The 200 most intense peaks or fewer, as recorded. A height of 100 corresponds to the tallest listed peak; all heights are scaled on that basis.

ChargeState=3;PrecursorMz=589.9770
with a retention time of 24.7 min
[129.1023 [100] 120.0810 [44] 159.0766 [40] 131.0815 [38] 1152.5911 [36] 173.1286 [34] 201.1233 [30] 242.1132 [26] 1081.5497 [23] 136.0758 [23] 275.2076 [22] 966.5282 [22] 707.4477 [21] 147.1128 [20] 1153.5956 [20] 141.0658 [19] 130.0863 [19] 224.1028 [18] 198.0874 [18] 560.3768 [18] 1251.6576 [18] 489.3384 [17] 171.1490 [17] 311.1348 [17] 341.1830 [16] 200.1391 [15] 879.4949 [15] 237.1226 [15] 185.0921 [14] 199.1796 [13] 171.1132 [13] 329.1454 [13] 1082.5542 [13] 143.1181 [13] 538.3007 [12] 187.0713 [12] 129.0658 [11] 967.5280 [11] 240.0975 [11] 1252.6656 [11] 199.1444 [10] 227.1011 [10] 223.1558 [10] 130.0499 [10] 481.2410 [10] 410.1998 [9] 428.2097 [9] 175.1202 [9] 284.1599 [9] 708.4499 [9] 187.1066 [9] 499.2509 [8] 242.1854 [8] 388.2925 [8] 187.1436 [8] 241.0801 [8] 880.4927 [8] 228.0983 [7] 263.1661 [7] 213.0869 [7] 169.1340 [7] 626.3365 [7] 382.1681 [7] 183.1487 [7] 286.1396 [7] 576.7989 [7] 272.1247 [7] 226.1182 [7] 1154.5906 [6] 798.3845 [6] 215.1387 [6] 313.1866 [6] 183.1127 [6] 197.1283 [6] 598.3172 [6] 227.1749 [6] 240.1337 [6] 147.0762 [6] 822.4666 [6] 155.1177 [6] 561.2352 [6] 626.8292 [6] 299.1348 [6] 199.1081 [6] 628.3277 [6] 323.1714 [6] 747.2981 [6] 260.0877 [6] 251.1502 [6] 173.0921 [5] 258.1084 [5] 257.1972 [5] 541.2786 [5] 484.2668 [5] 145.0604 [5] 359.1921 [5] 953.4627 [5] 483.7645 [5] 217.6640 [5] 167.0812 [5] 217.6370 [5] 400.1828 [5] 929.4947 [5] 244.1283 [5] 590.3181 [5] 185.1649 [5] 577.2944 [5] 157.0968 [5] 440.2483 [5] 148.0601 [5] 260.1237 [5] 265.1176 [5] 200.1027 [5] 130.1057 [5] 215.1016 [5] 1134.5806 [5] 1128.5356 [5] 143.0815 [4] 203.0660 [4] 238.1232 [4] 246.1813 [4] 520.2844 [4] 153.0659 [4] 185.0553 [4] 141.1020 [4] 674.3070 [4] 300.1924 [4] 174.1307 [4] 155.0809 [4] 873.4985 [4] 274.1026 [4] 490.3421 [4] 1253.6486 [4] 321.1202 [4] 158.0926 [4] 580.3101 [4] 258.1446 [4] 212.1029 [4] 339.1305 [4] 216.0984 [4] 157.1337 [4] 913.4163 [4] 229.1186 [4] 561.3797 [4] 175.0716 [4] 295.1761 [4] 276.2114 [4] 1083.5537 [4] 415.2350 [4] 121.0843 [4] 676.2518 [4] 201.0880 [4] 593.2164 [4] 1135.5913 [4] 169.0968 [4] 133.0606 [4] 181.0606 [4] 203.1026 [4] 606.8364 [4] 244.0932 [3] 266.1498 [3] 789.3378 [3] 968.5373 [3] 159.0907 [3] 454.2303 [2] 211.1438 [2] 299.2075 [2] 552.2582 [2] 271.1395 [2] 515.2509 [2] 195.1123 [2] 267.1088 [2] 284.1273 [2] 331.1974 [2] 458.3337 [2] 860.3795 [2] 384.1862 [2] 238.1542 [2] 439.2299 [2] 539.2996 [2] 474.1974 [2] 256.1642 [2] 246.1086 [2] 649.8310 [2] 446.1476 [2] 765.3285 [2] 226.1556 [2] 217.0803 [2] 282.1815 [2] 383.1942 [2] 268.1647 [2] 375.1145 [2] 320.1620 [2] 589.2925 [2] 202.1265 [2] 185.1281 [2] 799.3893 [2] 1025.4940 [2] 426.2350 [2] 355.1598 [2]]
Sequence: ASGTTVVADSGDFATIKK (confident)
Calculated monoisotopic mass: 1766.9050 Da
Error: +2.3 ppm
Intensity explained: 47%
Bond coverage: 14 of 17
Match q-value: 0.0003
Protein: Transaldolase (AA0117_g5183, A0A177DIQ1)
Order taken from the database: A1-S2, T4-V6
Annotated peaks: immonium F (120.0810); immonium F iso1 (121.0843); y1-H2O (129.1023); y1-NH3 (130.0863); y1-H2O iso1 (130.1057); a2 (131.0815); b2-H2O (141.0658); y1 (147.1128); b2 (159.0766); b3-H2O (198.0874); b3 (216.0984); internal SGT-H2O (228.0983); internal GTT-H2O (242.1132); internal SGT (246.1086); y2-H2O (257.1972); internal DSG (260.0877); internal GTT (260.1237); internal ADS (274.1026); y2 (275.2076); y2 iso1 (276.2114); internal TVV-H2O (282.1815); internal VAD (286.1396); b4-H2O (299.1348); internal TVV (300.1924); internal FAT (320.1620); internal GTTV (359.1921); internal DSGD (375.1145); y3 (388.2925); b5-H2O (400.1828); y8++ (440.2483); y9++ (483.7645); y9++ iso1 (484.2668); y4 (489.3384); y4 iso1 (490.3421); b6-H2O (499.2509); y10++ (541.2786); y5 (560.3768); y5 iso1 (561.3797); y11++ (576.7989); b7-H2O (598.3172); y12++ (626.3365); y6 (707.4477); y6 iso1 (708.4499); y7 (822.4666); y8 (879.4949); y8 iso1 (880.4927); y9 (966.5282); y9 iso1 (967.5280); y9 iso2 (968.5373); y10 (1081.5497); y10 iso1 (1082.5542); y10 iso2 (1083.5537); y11-H2O (1134.5806); y11-H2O iso1 (1135.5913); y11 (1152.5911); y11 iso1 (1153.5956); y11 iso2 (1154.5906); y12 (1251.6576); y12 iso1 (1252.6656)

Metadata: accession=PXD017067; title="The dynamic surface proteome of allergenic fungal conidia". Experimental condition: organism: Alternaria alternata; material: resting conidia. Digestion: trypsin. Instrument = Q Exactive.